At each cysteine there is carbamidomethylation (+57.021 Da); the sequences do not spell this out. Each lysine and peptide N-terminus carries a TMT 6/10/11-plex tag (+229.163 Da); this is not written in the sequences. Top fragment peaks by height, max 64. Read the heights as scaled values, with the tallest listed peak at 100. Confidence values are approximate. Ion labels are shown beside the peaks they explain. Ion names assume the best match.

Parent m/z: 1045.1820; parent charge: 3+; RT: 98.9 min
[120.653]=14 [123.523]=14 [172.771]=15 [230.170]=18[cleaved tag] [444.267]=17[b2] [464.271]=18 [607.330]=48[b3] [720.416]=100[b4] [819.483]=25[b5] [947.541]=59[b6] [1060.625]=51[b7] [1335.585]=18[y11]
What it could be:
- VDYIVQLPVPMDQATNMDELQEAER | highly likely
Theoretical neutral mass: 3132.5310 Da
Error: -2.2 ppm
Matched intensity: 85%
Bond coverage: 7 of 24
Species: Danio rerio
Order not shown by the fragments: V1-D2, P8-A14, T15-R25

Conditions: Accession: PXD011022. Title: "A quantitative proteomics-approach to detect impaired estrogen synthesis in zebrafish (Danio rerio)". The sample under study is from Danio rerio. Conditions of this sample: material: testis; time: 21 days exposure. enzyme=trypsin. The mass spectrometer used for acquisition was Q Exactive.